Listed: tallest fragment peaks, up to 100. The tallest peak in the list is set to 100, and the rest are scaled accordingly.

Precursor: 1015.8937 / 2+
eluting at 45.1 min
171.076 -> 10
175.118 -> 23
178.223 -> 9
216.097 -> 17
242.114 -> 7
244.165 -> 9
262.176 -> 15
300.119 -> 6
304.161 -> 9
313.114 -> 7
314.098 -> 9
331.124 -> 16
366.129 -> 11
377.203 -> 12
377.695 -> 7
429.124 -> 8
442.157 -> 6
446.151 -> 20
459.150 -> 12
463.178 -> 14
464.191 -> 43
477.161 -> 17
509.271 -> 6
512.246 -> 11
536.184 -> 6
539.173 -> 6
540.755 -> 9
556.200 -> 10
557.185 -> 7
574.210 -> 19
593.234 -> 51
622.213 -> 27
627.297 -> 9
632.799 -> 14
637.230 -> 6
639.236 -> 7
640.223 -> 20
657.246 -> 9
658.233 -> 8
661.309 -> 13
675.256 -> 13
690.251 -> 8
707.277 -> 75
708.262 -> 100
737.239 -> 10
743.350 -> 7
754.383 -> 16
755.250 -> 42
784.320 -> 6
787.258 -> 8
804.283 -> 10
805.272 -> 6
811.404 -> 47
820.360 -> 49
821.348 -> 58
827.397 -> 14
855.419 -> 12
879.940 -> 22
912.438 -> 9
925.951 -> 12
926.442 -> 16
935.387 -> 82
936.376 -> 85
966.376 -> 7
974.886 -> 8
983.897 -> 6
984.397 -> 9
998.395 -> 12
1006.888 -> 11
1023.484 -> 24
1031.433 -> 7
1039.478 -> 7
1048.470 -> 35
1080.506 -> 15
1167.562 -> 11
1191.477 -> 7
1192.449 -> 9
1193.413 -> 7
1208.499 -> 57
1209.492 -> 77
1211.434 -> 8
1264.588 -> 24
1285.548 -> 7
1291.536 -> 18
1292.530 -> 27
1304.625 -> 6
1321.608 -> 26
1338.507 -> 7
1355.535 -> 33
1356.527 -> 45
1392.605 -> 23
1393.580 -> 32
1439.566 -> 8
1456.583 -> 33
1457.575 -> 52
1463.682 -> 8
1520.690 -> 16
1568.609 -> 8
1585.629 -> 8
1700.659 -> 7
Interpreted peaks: y1 +R = 175.118, y2 +E = 304.161, y3 +C[Carbamidomethyl] = 464.191, y4 +E = 593.234, y5 +N[Deamidated] = 708.262, y6 +I = 821.348, y7 +D = 936.376, y9 +C[Carbamidomethyl]L = 1209.492, y10 +M[Oxidation] = 1356.527, y11 +T = 1457.575, y12 +Q = 1585.629, y13 +D = 1700.659, b2 +TN = 216.097, b3 +D = 331.124, b4 +D = 446.151, b5 +Q = 574.210, b6 +T = 675.256, y5-H2O = 690.251, y9-H2O = 1191.477, y9-NH3 = 1192.449, y10-CH4SO = 1292.530, y10-H2O = 1338.507, y11-CH4SO = 1393.580, y11-H2O = 1439.566, y12-NH3 = 1568.609, y12-H2O^2+ = 784.320, b3-H2O = 313.114, b3-NH3 = 314.098, b4-NH3 = 429.124, b5-H2O = 556.200, b5-NH3 = 557.185, b6-H2O = 657.246, b6-NH3 = 658.233, b7-H2O = 804.283, b7-NH3 = 805.272, b10-NH3 = 1193.413, parent-CH4SO^2+ = 983.897, parent-H2O^2+ = 1006.888, int(M[Oxidation]C[Carbamidomethyl]LD) = 536.184, parent-CH4SO^2+ M+1 = 984.397
Assignment: TNDDQTM[Oxidation]C[Carbamidomethyl]LDIN[Deamidated]EC[Carbamidomethyl]ER
Posterior probability: 45%
Next best: TNDDQTM[Oxidation]C[Carbamidomethyl]LDINEC[Carbamidomethyl]ER with an M+1 precursor, 40%
Source protein: Fibrillin-1 (FBN1, P35555) | Taxon: Homo sapiens | Precursor neutral mass: 2029.773 Da

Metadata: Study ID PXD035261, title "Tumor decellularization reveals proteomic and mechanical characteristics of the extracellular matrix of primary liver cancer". This one is from Homo sapiens. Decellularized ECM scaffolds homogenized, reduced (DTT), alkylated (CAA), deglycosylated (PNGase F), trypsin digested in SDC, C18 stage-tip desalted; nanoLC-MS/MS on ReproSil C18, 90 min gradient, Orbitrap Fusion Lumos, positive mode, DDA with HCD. Proteolysis: trypsin. Tandem mass spectra were obtained on Orbitrap Fusion Lumos by means of HCD fragmentation.